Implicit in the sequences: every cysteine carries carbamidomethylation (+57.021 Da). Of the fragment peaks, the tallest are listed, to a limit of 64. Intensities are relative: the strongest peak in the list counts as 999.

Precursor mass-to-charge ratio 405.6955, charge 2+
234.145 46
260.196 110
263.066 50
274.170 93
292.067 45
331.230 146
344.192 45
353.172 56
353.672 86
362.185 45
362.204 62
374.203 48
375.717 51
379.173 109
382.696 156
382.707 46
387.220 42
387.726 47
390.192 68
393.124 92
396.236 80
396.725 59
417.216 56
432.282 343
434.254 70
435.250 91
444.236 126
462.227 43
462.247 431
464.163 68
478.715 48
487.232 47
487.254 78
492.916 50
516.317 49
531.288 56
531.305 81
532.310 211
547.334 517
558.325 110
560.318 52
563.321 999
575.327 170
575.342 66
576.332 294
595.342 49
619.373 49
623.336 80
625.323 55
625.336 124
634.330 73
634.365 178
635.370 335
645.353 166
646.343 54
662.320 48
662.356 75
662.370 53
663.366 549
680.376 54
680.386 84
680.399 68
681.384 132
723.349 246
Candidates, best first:
* SCMTALK (prob. 95%)
Precursor mass error: -1.4 ppm; Matched intensity: 28%; Bonds covered: 5 of 6; Protein match: Ferredoxin--NADP reductase (NEF87_004805, A0ABY6HYA4); Neutral mass: 809.376 Da
Annotation:
260.196,y2
331.230,y3
353.172,y6-H2O^2
353.672,y6-NH3^2
362.185,y6^2
393.124,internal-CMT
417.216,internal-MTAL
432.282,y4
464.163,internal-CMTA
563.321,y5
723.349,y6

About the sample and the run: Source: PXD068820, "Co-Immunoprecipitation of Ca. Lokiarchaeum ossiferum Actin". Sample origin: Candidatus Lokiarchaeum ossiferum. Sample details: material: formaldehyde-crosslinked cell lysate; treatment: anti-Lokiactin antibody pull-down; extract: immunoprecipitation, on-bead digest. Protease for the digest: trypsin. The experiment used timsTOF HT as its mass spectrometer.